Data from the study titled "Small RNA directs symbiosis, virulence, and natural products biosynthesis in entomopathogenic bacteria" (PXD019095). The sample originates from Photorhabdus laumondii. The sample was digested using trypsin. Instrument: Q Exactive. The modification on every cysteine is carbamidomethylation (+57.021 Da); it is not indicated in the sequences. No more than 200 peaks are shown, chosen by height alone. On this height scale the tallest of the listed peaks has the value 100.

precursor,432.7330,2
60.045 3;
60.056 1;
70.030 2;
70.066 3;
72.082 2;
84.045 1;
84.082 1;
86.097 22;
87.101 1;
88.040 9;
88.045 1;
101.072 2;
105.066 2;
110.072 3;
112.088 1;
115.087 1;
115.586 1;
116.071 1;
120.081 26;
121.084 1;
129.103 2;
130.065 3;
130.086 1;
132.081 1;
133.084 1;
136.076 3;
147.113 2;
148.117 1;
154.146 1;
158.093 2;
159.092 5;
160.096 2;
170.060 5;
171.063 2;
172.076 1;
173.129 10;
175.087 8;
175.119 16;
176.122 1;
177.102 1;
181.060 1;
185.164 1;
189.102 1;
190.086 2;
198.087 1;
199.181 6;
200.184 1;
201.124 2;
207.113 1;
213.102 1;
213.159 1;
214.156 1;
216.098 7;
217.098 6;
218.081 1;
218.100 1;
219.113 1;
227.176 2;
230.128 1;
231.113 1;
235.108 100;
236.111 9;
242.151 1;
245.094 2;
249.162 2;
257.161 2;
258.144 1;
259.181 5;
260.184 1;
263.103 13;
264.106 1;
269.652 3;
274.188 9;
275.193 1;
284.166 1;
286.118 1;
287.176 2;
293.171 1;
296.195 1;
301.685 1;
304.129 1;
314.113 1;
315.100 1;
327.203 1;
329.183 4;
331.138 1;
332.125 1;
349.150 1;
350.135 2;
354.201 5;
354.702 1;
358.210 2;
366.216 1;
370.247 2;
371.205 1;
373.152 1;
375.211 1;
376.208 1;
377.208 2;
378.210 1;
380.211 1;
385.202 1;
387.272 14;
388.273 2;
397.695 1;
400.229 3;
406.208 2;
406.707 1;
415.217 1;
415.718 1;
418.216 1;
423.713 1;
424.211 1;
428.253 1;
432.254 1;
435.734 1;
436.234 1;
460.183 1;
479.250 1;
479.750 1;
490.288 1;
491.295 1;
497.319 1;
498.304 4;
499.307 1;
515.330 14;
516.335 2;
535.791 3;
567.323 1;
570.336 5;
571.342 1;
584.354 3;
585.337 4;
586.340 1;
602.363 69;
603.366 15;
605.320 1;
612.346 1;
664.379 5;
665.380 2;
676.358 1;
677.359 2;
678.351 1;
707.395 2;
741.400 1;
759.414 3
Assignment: DFSQLVR
Probability: 0.99
Mods: none
Share of listed intensity explained: 71%
Bond coverage: 5 of 6
Organism: Photorhabdus laumondii
Precursor neutral mass: 863.451 Da
Residues the ladder does not order: D1-F2
Assignments: 175.119 = y1 +R | 274.188 = y2 +V | 387.272 = y3 +L | 515.330 = y4 +Q | 602.363 = y5 +S | 301.685 = y5^2 | 263.103 = b2 +DF | 350.135 = b3 +S | 158.093 = y1-NH3 | 257.161 = y2-NH3 | 370.247 = y3-NH3 | 497.319 = y4-H2O | 498.304 = y4-NH3 | 584.354 = y5-H2O | 585.337 = y5-NH3 | 293.171 = y5-NH3^2 | 366.216 = y6-H2O^2 | 245.094 = b2-H2O | 332.125 = b3-H2O | 460.183 = b4-H2O | 88.040 = a1 | 235.108 = a2 | 185.164 = internal LV-CO | 198.087 = internal SQ-H2O | 213.159 = internal LV | 214.156 = internal QL-CO | 216.098 = internal SQ | 242.151 = internal QL | 329.183 = internal SQL | 428.253 = internal SQLV | 60.045 = S immonium | 72.082 = V immonium | 84.045 = Q-NH3 immonium | 86.097 = L/I immonium | 101.072 = Q immonium | 112.088 = R-NH3 immonium | 120.081 = F immonium | 87.101 = L/I immonium iso1 | 121.084 = F immonium iso1 | 176.122 = y1 iso1 | 236.111 = a2 iso1 | 264.106 = b2 iso1 | 275.193 = y2 iso1 | 388.273 = y3 iso1 | 499.307 = y4-NH3 iso1 | 516.335 = y4 iso1 | 586.340 = y5-NH3 iso1 | 603.366 = y5 iso1